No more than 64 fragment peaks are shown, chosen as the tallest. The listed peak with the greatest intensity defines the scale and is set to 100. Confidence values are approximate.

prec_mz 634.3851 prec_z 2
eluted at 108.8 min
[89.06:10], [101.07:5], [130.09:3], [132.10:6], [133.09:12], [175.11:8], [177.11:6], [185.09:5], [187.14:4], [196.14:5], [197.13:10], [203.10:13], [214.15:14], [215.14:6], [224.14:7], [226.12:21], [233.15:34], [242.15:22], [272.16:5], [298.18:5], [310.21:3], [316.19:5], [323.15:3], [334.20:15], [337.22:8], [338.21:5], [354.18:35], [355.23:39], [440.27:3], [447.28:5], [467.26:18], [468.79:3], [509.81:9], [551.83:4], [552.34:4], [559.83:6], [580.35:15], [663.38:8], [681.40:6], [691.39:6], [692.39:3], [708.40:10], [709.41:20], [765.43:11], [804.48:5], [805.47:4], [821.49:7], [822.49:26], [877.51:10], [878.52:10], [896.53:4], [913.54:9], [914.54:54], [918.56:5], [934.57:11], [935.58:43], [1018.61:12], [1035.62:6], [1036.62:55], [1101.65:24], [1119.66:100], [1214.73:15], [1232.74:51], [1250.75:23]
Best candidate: QLIPQQLLTTL
Confidence: 0.99
Elemental formula: C58H102N14O17
Calculated monoisotopic mass: 1266.7547 Da
Share of listed intensity explained: 31%
Bond coverage: 8 of 10
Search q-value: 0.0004
Order not fixed by the main ion series: Q1-L2, P4-Q5
Annotated peaks: 132.10 -> y1 | 233.15 -> y2 | 334.20 -> y3 | 447.28 -> y4 | 913.54 -> y8 | 242.15 -> b2 | 355.23 -> b3 | 580.35 -> b5 | 708.40 -> b6 | 821.49 -> b7 | 934.57 -> b8 | 1035.62 -> b9 | 215.14 -> y2-18 | 316.19 -> y3-18 | 224.14 -> b2-18 | 337.22 -> b3-18 | 338.21 -> b3-17 | 101.07 -> a1 | 214.15 -> a2 | 354.18 -> internal-PQQ | 467.26 -> internal-IPQQ

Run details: The sample derives from Homo sapiens. The sample: run type: fraction series; strain: SK-N-MC expressing HLA-A*02:01; material: cells; health: Ewing sarcoma; treatment: untreated; extract: HLA class I peptides (bb7.2 immunoprecipitation); fraction: 2. The workflow contained no protease digestion step. Instrument of acquisition: Orbitrap Fusion.